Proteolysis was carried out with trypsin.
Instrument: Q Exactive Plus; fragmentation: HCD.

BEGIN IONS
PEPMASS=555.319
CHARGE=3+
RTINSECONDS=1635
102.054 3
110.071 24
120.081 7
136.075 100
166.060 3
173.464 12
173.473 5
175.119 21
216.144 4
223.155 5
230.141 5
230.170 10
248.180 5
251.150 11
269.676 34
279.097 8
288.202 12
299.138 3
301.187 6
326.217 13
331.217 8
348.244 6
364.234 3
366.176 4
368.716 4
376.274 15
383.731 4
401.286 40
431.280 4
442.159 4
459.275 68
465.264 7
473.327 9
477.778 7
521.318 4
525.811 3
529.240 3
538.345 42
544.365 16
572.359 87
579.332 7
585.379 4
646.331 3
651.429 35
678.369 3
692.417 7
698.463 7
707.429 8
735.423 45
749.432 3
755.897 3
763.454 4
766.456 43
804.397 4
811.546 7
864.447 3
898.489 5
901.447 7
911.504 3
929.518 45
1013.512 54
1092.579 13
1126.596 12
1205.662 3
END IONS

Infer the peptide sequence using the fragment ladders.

The precursor appears at m/z 555.319 with charge 3+; its neutral mass is 1662.935 Da.

The y ions, taken from the C-terminus, build up from water plus a proton (19.018):
y1 175.119: +156.101 = R
y2 288.202: +113.083 = L/I
y3 401.286: +113.084 = L/I
y4 538.345: +137.059 = H
y5 651.429: +113.084 = L/I
y6 766.456: +115.027 = D
y7 929.518: +163.062 = Y
y8 1092.579: +163.061 = Y
y9 1205.662: +113.083 = L/I
Going from the last y ion to the whole peptide (MH+): 458.28 = maybe Q + T, after taking off the terminal +229.16; order not shown

From a start of one proton (1.007), the b ions read from the N-terminal end:
b1 331.217: +330.210 = T with the terminal +229.16
b2 459.275: +128.058 = Q
b3 572.359: +113.084 = L/I
b4 735.423: +163.064 = Y
b5 898.489: +163.066 = Y
b6 1013.512: +115.023 = D
b7 1126.596: +113.084 = L/I

The peptide that matches is (tmt)-TQLYYDLHLLR, with a calculated mass of 1662.930 Da. The mass differences alone cannot distinguish L from I.

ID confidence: very strong
Peaks accounted for: 175.119 -> y1, 288.202 -> y2, 401.286 -> y3, 538.345 -> y4, 269.676 -> y4++, 651.429 -> y5, 326.217 -> y5++, 766.456 -> y6, 383.731 -> y6++, 929.518 -> y7, 465.264 -> y7++, 1092.579 -> y8, 1205.662 -> y9, 331.217 -> b1, 459.275 -> b2, 572.359 -> b3, 735.423 -> b4, 898.489 -> b5, 1013.512 -> b6, 1126.596 -> b7, 521.318 -> y4-NH3, 749.432 -> y6-NH3, 911.504 -> y7-H2O, 431.280 -> a2, 544.365 -> a3, 707.429 -> a4, 223.155 -> int LH-CO, 251.150 -> int LH, 279.097 -> int YD, 364.234 -> int LHL, 366.176 -> int DLH, 442.159 -> int YYD, 529.240 -> int YDLH, 110.071 -> immonium H, 136.075 -> immonium Y, 230.170 -> intact tag